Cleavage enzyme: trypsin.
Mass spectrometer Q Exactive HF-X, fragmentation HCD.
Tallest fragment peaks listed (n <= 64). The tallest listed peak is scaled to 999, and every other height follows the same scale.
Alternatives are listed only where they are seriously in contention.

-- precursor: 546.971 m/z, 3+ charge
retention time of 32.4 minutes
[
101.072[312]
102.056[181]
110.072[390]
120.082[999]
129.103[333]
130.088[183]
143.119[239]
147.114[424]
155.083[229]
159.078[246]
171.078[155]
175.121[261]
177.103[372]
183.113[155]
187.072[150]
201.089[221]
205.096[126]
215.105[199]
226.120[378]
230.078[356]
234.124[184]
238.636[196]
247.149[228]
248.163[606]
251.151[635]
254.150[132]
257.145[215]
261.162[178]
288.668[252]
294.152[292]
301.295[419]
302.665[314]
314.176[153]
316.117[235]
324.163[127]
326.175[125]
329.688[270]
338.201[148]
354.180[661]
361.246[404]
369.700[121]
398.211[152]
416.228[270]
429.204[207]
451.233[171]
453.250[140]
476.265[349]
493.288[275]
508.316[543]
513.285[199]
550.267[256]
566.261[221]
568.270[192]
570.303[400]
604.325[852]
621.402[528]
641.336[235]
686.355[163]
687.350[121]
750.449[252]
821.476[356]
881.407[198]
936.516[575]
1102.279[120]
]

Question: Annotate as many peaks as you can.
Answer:
101.072: imm. Q
102.056: imm. E
110.072: imm. H
120.082: imm. F
129.103: y1-H2O+
130.088: y1-NH3+
147.114: y1+
159.078: internal DA-CO
187.072: internal DA
201.089: internal AE
215.105: internal VD
226.120: internal PQ
238.636: b4++
248.163: y2+
251.151: b2+
261.162: internal LF
294.152: b5-NH3++
302.665: b5++
316.117: internal DAE
354.180: internal PQQ
361.246: y3+
429.204: internal DAEL
453.250: internal PQQV
476.265: b4+
508.316: y4+
604.325: b5+
621.402: y5+
750.449: y6+
821.476: y7+
936.516: y8+

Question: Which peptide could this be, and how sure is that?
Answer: LHPQQVDAELFLTK
Certainty: very strong
Alternatives: -

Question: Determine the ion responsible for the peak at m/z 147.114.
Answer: m/z 147.114 is assigned as y1+, that is, the last residue (K), charge 1+.

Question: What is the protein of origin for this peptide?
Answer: Collagenase 3 (MMP13, P45452), residues 311 to 324.

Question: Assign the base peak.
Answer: It is imm. F at m/z 120.082: the immonium ion of phenylalanine.